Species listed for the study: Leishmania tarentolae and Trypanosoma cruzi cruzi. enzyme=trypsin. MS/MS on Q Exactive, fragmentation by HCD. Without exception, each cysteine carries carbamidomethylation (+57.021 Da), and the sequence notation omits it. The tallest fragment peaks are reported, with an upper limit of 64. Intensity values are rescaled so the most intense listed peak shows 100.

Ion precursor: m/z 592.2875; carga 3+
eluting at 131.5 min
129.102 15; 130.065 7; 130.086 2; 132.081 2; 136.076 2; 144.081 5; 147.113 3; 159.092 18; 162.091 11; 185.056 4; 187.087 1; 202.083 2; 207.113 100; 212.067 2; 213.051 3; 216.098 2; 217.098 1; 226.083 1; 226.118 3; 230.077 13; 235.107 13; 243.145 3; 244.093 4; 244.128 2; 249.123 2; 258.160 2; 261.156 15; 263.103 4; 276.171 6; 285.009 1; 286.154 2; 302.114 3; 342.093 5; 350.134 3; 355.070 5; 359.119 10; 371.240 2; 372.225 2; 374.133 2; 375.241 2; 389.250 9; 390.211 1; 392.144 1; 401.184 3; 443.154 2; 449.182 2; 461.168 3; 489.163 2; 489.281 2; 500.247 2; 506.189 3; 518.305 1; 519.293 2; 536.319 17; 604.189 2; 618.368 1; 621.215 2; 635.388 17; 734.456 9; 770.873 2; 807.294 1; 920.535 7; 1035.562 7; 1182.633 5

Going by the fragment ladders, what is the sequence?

Precursor at m/z 592.2875 and 3+, hence neutral mass 1773.841 Da.

Here is the y series, read from the C-terminus and starting from water plus a proton (19.018):
y1 147.113: +128.095 = K
y2 261.156: +114.043 = N
y3 389.250: +128.094 = K
y4 536.319: +147.069 = F
y5 635.388: +99.069 = V
y6 734.456: +99.068 = V
y7 920.535: +186.079 = W
y8 1035.562: +115.027 = D
y9 1182.633: +147.071 = F
Final y -> MH+: 592.21 = an unresolved gap

Take a proton (1.007) as the start and read the b series from the N-terminus:
b2 235.107: +234.100 = maybe A + Y, or F + S, or H + P; order not shown
b3 350.134: +115.027 = D

Between the cleavages of b 350.134 and y 1182.633, by the precursor mass: 243.09 = maybe D + Q, or E + N, or G + W; order not shown

Sequence with mass gaps: [234.100]D[243.09]FDWVVFKNK.

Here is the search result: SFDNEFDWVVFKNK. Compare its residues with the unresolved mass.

234.100 Da is SF, whose residues add up to 234.100.
243.09 Da is NE, whose residues add up to 243.086.
The whole peptide comes to 1773.836 Da, against 1773.841 measured.

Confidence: almost certain, 99%
Matched peaks: 129.10: y1-H2O, 130.09: y1-NH3, 147.11: y1, 159.09: imm. W, 202.08: int DN-CO, 207.11: a2, 216.10: int NE-CO, 217.10: b2-H2O, 226.08: int NE-H2O, 230.08: int DN, 235.11: b2, 243.15: y2-H2O, 244.09: int NE, 244.13: y2-NH3, 258.16: int WV-CO, 261.16: y2, 263.10: int FD, 276.17: int FK, 286.15: int WV, 302.11: int DW, 350.13: b3, 359.12: int DNE, 371.24: y3-H2O, 372.23: y3-NH3, 374.13: int EFD-H2O, 375.24: int VFK, 389.25: y3, 390.21: int FKN, 392.14: int EFD, 401.18: int DWV, 449.18: int FDW, 489.28: int VFKN, 500.25: int DWVV, 506.19: int FDNE, 518.31: y4-H2O, 519.29: y4-NH3, 536.32: y4, 635.39: y5, 734.46: y6, 770.87: y12++, 920.54: y7, 1035.56: y8, 1182.63: y9